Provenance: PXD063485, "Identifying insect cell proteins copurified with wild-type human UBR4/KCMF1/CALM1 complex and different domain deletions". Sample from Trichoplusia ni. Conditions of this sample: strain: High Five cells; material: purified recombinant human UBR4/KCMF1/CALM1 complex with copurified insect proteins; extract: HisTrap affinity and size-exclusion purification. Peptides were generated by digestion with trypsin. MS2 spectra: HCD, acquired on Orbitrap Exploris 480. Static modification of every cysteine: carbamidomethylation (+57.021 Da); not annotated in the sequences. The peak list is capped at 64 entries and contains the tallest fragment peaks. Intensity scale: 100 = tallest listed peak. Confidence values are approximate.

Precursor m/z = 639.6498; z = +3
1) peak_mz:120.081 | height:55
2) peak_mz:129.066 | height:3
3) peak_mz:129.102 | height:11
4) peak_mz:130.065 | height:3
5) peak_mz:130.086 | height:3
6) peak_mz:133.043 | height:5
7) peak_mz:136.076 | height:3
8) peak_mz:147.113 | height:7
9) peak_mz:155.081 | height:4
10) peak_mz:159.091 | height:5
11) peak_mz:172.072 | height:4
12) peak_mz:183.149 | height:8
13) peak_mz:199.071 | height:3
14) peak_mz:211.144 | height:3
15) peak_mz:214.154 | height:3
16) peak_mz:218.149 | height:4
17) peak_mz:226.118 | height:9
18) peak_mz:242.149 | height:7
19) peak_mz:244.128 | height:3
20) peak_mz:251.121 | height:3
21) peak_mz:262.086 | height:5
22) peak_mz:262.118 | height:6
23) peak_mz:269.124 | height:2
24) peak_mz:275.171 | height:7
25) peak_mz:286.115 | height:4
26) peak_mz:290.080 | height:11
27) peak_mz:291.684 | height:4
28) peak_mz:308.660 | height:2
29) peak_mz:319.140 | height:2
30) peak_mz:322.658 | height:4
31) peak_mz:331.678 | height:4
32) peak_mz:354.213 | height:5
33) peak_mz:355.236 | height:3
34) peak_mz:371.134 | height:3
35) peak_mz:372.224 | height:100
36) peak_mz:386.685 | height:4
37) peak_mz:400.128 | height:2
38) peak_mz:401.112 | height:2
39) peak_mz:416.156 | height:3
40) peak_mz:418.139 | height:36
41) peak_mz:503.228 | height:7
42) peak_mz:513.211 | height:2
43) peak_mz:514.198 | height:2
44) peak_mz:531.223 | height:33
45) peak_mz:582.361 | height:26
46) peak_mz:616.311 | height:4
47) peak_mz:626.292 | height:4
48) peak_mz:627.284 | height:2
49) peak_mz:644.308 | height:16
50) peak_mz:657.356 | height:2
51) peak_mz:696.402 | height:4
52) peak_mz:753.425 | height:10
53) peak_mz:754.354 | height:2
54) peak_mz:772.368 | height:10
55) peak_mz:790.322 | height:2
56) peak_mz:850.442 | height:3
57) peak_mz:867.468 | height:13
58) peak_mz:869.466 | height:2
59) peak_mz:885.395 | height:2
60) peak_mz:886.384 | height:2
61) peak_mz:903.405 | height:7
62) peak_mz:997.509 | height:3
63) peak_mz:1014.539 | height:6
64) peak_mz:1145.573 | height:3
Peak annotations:
mz,ion
147.11,y_1+
218.15,y_2+
275.17,y_3+
372.22,y_4+
582.36,y_6+
291.68,y_6++
696.40,y_7+
753.43,y_8+
867.47,y_9+
1014.54,y_10+
1145.57,y_11+
290.08,b_2+
418.14,b_3+
531.22,b_4+
644.31,b_5+
772.37,b_6+
903.41,b_7+
129.10,y_1-H2O+
130.09,y_1-NH3+
354.21,y_4-H2O+
850.44,y_9-NH3+
997.51,y_10-NH3+
400.13,b_3-H2O+
401.11,b_3-NH3+
513.21,b_4-H2O+
514.20,b_4-NH3+
626.29,b_5-H2O+
627.28,b_5-NH3+
754.35,b_6-H2O+
885.40,b_7-H2O+
886.38,b_7-NH3+
133.04,a_1+
262.09,a_2+
503.23,a_4+
616.31,a_5+
129.07,internal-GA
155.08,internal-PG
172.07,internal-NG
183.15,internal-PI-CO
211.14,internal-PI
214.15,internal-QI-CO
226.12,internal-PGA
242.15,internal-QI
262.12,internal-FN
269.12,internal-GNP
286.12,internal-NGN
319.14,internal-FNG
355.24,internal-QII
120.08,imm(F)
Match: CEQIIQMFNGNPIPGAK
Assignment confidence: 0.99
Runners-up: nothing close
Chemical formula: C83H133N23O25S2
Calculated mass: 1915.9284 Da
Precursor error: -0.5 ppm
Share of listed intensity explained: 91%
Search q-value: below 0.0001
Protein: Protein alan shepard (LOC113498558, A0A7E5W1L4)
Species: Trichoplusia ni
Neutral mass: 1915.928 Da